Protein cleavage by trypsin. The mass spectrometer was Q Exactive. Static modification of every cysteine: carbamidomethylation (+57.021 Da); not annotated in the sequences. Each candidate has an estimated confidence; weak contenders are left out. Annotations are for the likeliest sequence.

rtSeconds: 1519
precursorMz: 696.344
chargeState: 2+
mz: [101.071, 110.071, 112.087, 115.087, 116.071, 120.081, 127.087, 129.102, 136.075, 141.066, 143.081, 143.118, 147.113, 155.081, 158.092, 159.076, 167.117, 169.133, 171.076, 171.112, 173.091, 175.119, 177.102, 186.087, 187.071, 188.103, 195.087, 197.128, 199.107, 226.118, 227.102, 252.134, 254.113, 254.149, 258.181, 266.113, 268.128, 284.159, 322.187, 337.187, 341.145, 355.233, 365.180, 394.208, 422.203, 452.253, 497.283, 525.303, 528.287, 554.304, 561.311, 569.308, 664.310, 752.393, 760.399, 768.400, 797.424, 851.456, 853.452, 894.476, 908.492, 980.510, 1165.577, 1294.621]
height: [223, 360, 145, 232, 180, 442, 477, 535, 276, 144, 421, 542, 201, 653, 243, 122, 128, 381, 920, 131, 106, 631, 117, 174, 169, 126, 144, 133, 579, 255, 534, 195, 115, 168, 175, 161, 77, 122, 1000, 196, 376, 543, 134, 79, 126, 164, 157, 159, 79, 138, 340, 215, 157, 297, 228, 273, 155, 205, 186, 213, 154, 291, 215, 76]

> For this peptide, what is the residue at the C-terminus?
That is arginine (R).

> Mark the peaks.
175.119 = y1 +R | 322.187 = y2 +F | 752.393 = y6 | 851.456 = y7 +V | 980.510 = y8 +E | 1165.577 = y10 +NA | 1294.621 = y11 +E | 227.102 = b2 +PE | 341.145 = b3 +N | 158.092 = y1-NH3 | 199.107 = a2 | 112.087 = R-NH3 immonium | 120.081 = F immonium

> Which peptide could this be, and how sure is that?
  PENAEVTLTDFR (99%)

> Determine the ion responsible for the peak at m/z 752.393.
m/z 752.393, ion y6, the last 6 residues (TLTDFR), charge 1+.